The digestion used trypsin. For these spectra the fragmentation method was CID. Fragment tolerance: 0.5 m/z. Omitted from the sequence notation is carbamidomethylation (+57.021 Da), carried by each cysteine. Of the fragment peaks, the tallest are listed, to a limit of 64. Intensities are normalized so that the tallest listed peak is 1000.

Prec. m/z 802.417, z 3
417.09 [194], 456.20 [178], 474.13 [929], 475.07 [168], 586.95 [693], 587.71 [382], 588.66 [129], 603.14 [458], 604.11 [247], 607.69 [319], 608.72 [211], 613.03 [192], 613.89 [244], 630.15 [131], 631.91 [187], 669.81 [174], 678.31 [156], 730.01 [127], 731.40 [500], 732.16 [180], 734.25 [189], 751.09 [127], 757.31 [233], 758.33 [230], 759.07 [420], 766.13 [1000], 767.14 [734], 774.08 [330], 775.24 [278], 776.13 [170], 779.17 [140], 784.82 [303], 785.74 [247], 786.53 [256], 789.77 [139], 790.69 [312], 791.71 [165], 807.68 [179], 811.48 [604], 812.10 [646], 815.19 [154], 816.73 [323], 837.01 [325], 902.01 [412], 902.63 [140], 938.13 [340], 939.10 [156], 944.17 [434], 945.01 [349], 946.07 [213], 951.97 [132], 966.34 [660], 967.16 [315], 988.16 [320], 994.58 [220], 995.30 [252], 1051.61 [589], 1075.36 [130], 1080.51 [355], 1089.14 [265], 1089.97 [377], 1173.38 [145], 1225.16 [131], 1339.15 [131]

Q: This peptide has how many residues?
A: 23 amino acid residues.

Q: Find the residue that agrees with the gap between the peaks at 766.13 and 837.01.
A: A residue mass of 71.04, that of alanine (A), matches the observed gap of 70.88.

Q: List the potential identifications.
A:
1. NIGFAEAAGLPLAIETAYEGLER | 0.99

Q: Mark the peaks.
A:
417.09: y3
474.13: y4
475.07: y4 isotope
603.14: y5
613.03: b13(2+)
631.91: b6
669.81: b14(2+)
731.40: y13(2+)
734.25: b15(2+)
766.13: y6
774.08: b8
784.82: b16(2+)
816.73: y15(2+)
837.01: y7
902.01: b18(2+)
938.13: y8
939.10: y8 isotope
944.17: b10
951.97: y18(2+)
966.34: b19(2+)
1051.61: b21(2+)
1089.97: y21(2+)

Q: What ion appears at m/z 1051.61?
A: For m/z 1051.61, the assignment is b21(2+): the first 21 residues (NIGFAEAAGLPLAIETAYEGL), charge 2+.